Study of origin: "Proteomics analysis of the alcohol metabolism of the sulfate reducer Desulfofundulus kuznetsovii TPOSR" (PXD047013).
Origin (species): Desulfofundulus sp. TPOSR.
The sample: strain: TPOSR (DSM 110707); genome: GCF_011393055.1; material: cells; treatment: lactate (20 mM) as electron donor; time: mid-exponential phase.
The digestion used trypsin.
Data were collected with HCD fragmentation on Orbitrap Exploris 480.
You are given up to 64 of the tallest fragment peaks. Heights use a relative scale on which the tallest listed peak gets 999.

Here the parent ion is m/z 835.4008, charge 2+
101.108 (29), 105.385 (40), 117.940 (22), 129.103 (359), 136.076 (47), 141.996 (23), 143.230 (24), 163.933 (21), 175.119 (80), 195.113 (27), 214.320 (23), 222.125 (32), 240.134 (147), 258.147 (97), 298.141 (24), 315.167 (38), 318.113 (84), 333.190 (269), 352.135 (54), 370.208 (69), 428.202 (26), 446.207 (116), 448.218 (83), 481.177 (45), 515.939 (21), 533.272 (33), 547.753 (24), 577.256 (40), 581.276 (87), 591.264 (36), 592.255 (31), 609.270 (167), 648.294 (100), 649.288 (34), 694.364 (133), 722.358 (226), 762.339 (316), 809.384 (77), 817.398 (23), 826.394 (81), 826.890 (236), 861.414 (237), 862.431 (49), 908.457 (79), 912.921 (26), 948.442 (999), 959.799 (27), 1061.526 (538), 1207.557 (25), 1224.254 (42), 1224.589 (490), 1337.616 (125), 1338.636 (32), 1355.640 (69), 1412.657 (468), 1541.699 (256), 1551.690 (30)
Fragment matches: {"a1": 101.108, "Imm-Y": 136.076, "y1": 175.119, "b2-H2O": 240.134, "b2": 258.147, "b3-NH3": 298.141, "b3": 315.167, "internal EGM": 318.113, "y3": 333.190, "internal GMY": 352.135, "b4-H2O": 428.202, "b4": 446.207, "y4": 448.218, "internal EGMY": 481.177, "y5": 577.256, "a5": 581.276, "b5-H2O": 591.264, "b5-NH3": 592.255, "b5": 609.270, "y6": 648.294, "a6": 694.364, "b6": 722.358, "y7": 762.339, "b7": 809.384, "precursor-H2O^2": 826.394, "precursor-NH3^2": 826.890, "y8": 861.414, "b8": 908.457, "y9": 948.442, "y10": 1061.526, "y11-NH3": 1207.557, "y11": 1224.589, "b12": 1337.616, "y12": 1355.640, "y13": 1412.657, "y14": 1541.699}
Peptide matches:
1) KEGMYISVNAEDASR, probability 99%
Chemical formula: C69H112N20O26S
Mass error: +5.6 ppm
Intensity explained: 86%
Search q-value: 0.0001
Precursor neutral mass: 1668.787 Da